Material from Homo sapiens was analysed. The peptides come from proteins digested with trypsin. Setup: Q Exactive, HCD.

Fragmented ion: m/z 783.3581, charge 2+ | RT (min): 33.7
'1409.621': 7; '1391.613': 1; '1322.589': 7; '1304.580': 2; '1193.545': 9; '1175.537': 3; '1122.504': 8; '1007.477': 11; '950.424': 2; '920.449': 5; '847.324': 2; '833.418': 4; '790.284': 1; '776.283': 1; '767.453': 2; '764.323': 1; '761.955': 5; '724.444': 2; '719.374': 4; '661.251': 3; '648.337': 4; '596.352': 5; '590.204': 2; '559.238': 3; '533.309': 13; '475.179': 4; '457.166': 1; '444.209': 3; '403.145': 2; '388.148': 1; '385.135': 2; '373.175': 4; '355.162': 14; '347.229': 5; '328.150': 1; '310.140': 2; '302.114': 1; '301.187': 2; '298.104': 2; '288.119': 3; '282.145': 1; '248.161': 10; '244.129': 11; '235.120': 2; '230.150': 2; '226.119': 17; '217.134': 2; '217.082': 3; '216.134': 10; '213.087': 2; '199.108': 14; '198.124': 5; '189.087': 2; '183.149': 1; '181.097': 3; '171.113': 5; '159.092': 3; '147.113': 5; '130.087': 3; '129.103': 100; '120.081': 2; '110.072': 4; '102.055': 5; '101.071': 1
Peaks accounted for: 102.055: imm(E), 129.103: a1, 130.087: y1-NH3, 147.113: y1, 159.092: imm(W), 189.087: internal SE-CO, 216.134: a2, 217.082: internal SE, 226.119: b2-H2O, 230.150: y2-H2O, 244.129: b2, 248.161: y2, 288.119: internal SEA, 302.114: internal DW, 347.229: y3, 355.162: b3-H2O, 373.175: b3, 388.148: internal SNAD, 403.145: internal SEAD, 444.209: b4, 533.309: y4, 559.238: b5, 648.337: y5, 719.374: y6, 833.418: y7, 920.449: y8, 1007.477: y9, 1122.504: y10, 1175.537: y11-H2O, 1193.545: y11, 1304.580: y12-H2O, 1322.589: y12, 1391.613: y13-H2O, 1409.621: y13
Match: (+57.02)-VSEADSSNADWVTK
Estimated confidence: probable
Calculated mass: 1564.7005 Da | Mass error: +0.7 ppm | Bonds covered: 13 of 13 | From protein: Complement factor B (CFB, P00751) | Location: 324-337 | Species: Homo sapiens